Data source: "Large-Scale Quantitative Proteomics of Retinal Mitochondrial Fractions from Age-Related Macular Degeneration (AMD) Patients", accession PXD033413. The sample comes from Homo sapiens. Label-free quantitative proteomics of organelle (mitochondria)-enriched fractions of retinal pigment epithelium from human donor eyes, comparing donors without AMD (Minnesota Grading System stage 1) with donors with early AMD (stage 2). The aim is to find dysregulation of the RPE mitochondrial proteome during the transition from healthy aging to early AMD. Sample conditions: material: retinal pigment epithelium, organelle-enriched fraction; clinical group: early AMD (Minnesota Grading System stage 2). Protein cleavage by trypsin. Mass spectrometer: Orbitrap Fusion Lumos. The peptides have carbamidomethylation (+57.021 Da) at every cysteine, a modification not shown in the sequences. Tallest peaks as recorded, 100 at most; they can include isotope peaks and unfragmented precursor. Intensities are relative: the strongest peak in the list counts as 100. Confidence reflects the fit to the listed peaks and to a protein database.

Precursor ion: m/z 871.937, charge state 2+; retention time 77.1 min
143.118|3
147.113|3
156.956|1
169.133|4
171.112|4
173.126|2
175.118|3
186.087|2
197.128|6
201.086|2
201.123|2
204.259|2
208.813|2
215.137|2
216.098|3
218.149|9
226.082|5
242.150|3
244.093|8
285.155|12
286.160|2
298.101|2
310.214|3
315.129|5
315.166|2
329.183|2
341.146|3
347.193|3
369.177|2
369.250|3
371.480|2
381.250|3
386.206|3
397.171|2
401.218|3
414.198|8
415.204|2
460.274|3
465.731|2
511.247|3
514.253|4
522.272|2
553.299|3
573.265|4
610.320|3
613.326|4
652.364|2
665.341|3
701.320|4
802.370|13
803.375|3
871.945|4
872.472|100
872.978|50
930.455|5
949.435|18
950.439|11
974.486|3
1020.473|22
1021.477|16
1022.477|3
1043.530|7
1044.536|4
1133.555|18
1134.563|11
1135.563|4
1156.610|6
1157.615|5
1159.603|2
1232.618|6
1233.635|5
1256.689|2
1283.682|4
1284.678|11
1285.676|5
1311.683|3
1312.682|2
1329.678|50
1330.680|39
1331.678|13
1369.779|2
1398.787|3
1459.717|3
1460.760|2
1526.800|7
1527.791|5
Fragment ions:
- 175.118: y1
- 401.218: y3
- 573.265: y5
- 701.320: y6
- 802.370: y7
- 949.435: y8
- 1020.473: y9
- 1133.555: y10
- 1232.618: y11
- 1329.678: y12
- 665.341: y12++
- 171.112: b2
- 285.155: b3
- 414.198: b4
- 511.247: b5
- 610.320: b6
- 1311.683: y12-H2O
- 397.171: b4-NH3
- 143.118: a2
- 169.133: internal-PV-CO
- 186.087: internal-AN
- 197.128: internal-PV
- 216.098: internal-NE-CO
- 226.082: internal-NE-H2O
- 244.093: internal-NE
- 310.214: internal-PVL
- 315.129: internal-ANE
- 341.146: internal-NEP
- 381.250: internal-PVLA
- 286.160: b3 iso1
- 415.204: b4 iso1
- 803.375: y7 iso1
- 950.439: y8 iso1
- 1021.477: y9 iso1
- 1022.477: y9 iso2
- 1134.563: y10 iso1
- 1135.563: y10 iso2
- 1312.682: y12-H2O iso1
- 1330.680: y12 iso1
- 1331.678: y12 iso2
Candidates:
#1 VANEPVLAFTQGS[+27.9949]PER [85%]
Modified residues: formylation on S13; Molecular formula: C76H119N21O26; Cleavages seen: 12 of 15; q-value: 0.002; Source protein: Delta-1-pyrroline-5-carboxylate dehydrogenase, mitochondrial (ALDH4A1, P30038); Species: Homo sapiens; Precursor neutral mass: 1741.859 Da